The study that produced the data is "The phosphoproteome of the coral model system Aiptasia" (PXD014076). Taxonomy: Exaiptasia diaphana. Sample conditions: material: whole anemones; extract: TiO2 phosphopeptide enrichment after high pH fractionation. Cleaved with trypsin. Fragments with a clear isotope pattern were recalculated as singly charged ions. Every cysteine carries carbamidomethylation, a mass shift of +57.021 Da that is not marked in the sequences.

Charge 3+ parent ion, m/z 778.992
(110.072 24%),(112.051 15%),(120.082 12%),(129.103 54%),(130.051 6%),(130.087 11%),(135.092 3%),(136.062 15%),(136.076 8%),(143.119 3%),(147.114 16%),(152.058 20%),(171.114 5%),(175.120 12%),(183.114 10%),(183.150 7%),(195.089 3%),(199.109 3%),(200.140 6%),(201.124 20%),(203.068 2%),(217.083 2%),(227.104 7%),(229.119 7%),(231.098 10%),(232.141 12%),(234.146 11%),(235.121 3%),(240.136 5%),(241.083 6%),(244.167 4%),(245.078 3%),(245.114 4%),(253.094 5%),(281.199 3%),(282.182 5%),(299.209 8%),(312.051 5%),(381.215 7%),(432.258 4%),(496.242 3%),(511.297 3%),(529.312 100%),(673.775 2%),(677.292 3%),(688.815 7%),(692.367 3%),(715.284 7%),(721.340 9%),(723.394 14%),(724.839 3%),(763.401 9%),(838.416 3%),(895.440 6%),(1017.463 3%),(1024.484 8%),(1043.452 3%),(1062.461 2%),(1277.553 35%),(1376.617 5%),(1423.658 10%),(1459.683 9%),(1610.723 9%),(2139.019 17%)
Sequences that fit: {"KAVTEYAVS(+79.97)S(+79.97)DEGDGHPTVGR": "confident, 98%"}
Modifications: phosphorylation on S9 and phosphorylation on S10
Formula: C91H145N27O41P2
Share of listed intensity explained: 37%
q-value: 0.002
Protein match: C3H1-type domain-containing protein (A0A913XLN1)
Location: 348-368
Species: Exaiptasia diaphana
Neutral mass: 2333.954 Da
Assignments:
110.07: immonium H
136.08: immonium Y
175.12: y1
183.11: b2-NH3
200.14: b2
232.14: y2
281.20: b3-H2O
282.18: b3-NH3
299.21: b3
432.26: y4
529.31: y5
692.37: b6
723.39: y7
763.40: b7
838.42: y8
895.44: y9
1024.48: y10